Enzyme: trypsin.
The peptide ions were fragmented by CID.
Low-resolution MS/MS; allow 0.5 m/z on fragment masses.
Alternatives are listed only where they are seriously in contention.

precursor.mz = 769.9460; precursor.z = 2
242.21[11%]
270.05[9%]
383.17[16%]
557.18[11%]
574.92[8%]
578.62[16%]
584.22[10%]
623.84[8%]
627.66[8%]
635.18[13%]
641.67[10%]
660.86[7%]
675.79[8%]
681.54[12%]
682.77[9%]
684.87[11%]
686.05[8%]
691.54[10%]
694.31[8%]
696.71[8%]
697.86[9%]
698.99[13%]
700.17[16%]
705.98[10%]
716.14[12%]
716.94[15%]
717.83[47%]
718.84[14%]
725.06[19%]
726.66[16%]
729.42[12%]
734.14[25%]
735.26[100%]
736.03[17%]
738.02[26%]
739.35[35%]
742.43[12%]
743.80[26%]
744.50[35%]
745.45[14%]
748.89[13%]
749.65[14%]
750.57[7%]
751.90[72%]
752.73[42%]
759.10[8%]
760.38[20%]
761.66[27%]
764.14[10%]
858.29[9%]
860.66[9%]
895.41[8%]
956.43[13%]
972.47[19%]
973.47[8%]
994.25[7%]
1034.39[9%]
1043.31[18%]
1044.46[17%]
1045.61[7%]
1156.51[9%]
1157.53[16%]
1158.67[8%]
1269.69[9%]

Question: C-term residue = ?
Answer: Lysine, written K.

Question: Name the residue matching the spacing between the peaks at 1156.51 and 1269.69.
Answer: Gap of 113.18 observed, consistent with residue mass 113.08 for leucine or isoleucine (L/I).

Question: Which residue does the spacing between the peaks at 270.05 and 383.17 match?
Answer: A residue mass of 113.08, that of leucine or isoleucine (L/I), matches the observed gap of 113.12.

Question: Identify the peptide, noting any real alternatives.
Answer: [Carbamidomethyl]-LVILANNC[Carbamidomethyl]PALRK
Assignment confidence: fairly high

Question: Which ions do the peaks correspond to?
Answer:
mz,ion
584.22,y5+
744.50,y6+
858.29,y7+
972.47,y8+
1043.31,y9+
1156.51,y10+
1269.69,y11+
684.87,y12++
270.05,b2+
383.17,b3+
681.54,b6+
1034.39,b9-H2O+
242.21,a2+
745.45,y6+ M+1
973.47,y8+ M+1